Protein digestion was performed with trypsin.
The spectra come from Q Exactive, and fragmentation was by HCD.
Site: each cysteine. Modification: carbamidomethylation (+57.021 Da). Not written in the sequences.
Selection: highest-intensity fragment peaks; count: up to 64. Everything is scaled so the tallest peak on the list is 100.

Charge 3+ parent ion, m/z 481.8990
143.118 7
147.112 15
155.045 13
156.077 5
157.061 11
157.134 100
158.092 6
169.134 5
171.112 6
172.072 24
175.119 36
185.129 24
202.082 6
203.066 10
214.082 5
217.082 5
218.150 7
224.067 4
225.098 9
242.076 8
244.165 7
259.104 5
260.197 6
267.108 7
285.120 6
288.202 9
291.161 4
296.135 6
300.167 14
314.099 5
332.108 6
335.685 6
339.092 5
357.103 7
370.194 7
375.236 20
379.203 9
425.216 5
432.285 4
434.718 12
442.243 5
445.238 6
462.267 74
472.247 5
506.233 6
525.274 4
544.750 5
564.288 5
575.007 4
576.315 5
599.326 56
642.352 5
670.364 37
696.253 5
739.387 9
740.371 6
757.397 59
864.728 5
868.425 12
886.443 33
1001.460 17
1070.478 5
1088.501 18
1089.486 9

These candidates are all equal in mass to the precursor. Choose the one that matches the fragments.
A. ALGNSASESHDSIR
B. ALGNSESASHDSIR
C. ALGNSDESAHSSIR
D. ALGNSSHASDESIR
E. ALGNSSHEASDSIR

C
Matched b and y ions per candidate: 7 for A, 7 for B, 15 for C, 7 for D and 7 for E.

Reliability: secure, 99%
Ions assigned:
  175.12 y1
  288.20 y2
  375.24 y3
  462.27 y4
  599.33 y5
  300.17 y5^2+
  670.36 y6
  335.69 y6^2+
  757.40 y7
  379.20 y7^2+
  886.44 y8
  1001.46 y9
  1088.50 y10
  544.75 y10^2+
  185.13 b2
  158.09 y1-17
  445.24 y4-17
  291.16 y5-18^2+
  739.39 y7-18
  740.37 y7-17
  370.19 y7-18^2+
  868.43 y8-18
  434.72 y8-18^2+
  1070.48 y10-18
  425.22 b5-18
  157.13 a2
  143.12 LG-28 internal
  171.11 LG internal
  172.07 GN internal
  202.08 NS internal
  203.07 SD internal
  217.08 ES internal
  225.10 HS internal
  259.10 GNS internal
  296.14 SAH internal
  314.10 SDE-18 internal
  332.11 SDE internal